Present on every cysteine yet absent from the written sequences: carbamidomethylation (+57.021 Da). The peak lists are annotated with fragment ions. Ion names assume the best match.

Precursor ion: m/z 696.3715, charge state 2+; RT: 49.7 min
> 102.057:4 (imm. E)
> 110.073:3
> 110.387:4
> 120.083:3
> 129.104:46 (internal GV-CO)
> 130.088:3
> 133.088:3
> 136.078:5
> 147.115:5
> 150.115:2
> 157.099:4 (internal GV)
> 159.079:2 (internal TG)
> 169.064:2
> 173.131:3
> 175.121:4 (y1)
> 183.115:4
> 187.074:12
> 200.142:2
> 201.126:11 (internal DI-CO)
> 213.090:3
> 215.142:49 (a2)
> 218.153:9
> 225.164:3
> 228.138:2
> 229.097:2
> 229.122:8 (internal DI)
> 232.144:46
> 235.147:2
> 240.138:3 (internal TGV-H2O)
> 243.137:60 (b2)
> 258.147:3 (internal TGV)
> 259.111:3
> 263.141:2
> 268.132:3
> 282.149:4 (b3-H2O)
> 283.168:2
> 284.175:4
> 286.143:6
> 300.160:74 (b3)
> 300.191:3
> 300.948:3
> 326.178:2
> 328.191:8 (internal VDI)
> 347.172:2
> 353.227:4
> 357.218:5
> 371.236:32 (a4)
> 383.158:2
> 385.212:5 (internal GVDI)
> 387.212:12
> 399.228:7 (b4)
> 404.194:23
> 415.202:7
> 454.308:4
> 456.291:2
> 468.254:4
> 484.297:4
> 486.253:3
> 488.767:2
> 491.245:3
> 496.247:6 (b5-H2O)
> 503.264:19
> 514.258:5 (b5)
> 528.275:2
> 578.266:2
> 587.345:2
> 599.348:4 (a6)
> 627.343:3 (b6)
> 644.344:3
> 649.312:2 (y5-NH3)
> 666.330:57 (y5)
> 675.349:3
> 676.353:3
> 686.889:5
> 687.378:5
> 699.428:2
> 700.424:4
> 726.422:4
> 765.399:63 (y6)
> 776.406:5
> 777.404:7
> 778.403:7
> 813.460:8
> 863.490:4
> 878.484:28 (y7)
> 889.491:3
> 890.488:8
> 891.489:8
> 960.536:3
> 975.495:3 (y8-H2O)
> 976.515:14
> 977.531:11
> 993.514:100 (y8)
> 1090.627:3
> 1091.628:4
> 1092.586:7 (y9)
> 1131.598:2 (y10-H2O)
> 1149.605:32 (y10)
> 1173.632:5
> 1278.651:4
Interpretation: [+42.0106]-VTGVDIVKSM[+15.9949]ER (0.75); or anything else (0.25)
Measured neutral mass: 1390.728 Da

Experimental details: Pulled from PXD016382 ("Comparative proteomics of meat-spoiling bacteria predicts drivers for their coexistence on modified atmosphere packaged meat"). The protease used was trypsin. MS2 spectra: HCD, acquired on Q Exactive HF-X.